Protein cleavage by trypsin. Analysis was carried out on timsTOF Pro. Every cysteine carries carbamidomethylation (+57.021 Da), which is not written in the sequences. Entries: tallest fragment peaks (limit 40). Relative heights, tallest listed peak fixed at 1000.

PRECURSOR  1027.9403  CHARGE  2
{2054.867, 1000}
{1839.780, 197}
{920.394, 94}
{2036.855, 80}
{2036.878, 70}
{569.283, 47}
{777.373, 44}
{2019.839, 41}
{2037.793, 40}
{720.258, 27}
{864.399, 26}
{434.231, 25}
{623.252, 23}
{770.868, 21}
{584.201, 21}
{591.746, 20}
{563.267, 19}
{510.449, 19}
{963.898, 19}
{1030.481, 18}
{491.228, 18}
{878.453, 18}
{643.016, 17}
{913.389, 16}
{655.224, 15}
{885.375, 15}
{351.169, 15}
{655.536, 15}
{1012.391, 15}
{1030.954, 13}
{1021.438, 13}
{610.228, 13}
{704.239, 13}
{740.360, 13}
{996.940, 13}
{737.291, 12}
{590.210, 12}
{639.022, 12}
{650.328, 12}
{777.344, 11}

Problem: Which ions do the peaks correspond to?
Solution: 434.23 (y4); 563.27 (y5 +E); 777.37 (y7 +DV); 864.40 (y8 +S); 1839.78 (y15); 920.39 (y15^2); 963.90 (y16^2 +S); 623.25 (b5); 737.29 (b6 +N); 720.26 (b6-NH3); 2054.87 (precursor)

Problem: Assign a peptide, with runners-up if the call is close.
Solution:
1) QSPM(ox)YNQYYSDVESAEK	0.99

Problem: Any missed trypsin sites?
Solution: No missed sites.

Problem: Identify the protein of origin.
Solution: ABC transporter, periplasmic substrate-binding protein, hypothetical (BruAb1_0010, Q57G01), residues 157 to 173.

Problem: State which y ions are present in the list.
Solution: y4, y5, y7, y8, y15 and y16.

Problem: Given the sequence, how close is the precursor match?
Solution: Calculated m/z: 1027.9360; error: +4.2 ppm.